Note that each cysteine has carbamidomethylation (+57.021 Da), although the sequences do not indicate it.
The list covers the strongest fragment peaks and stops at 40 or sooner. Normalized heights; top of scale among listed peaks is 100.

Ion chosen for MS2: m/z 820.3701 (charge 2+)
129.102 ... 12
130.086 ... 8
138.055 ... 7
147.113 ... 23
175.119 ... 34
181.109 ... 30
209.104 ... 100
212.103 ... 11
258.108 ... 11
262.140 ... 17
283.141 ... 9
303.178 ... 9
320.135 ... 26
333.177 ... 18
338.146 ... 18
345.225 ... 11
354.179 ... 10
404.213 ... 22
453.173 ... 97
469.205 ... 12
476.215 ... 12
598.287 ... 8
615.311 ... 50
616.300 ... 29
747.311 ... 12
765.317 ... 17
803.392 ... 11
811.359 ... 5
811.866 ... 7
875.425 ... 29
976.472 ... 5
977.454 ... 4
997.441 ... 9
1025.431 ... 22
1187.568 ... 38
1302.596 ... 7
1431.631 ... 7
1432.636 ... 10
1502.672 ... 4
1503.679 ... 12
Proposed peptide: HAEDPNTPYPNAADK
Match confidence: 0.99
PTMs: none
Elemental formula: C70H102N20O26
Precursor error: -1.1 ppm
Backbone bonds with an ion: 11 of 14
Protein match: Iron-sulfur cluster binding protein (MXAN_0286, Q1DFK7)
Protein's organism: Myxococcus xanthus
Observed mass: 1638.726 Da
Residues the ladder does not order: P5-N6, P8-Y9, P10-N11
Peaks accounted for:
129.102  y1-H2O
130.086  y1-NH3
147.113  y1
181.109  a2
209.104  b2
212.103  PN internal
258.108  AAD internal
262.140  y2
283.141  PNA internal
320.135  b3-H2O
333.177  y3
338.146  b3
354.179  PNAA internal
404.213  y4
453.173  b4
469.205  PNAAD internal
476.215  NTPY internal
598.287  y6-NH3
615.311  y6
747.311  b14++
765.317  b7
811.359  parent-H2O++
811.866  parent-H2O++ 13C
875.425  y8
976.472  y9
997.441  a9
1025.431  b9
1187.568  y11
1302.596  y12
1431.631  y13
1432.636  y13 13C
1502.672  y14

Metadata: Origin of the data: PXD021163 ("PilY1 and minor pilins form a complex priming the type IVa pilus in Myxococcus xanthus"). The sample derives from Myxococcus xanthus DK 1622. Conditions of this sample: strain: DK1622 derivative. Proteins were cut into peptides with trypsin. Instrument for these spectra: Q Exactive.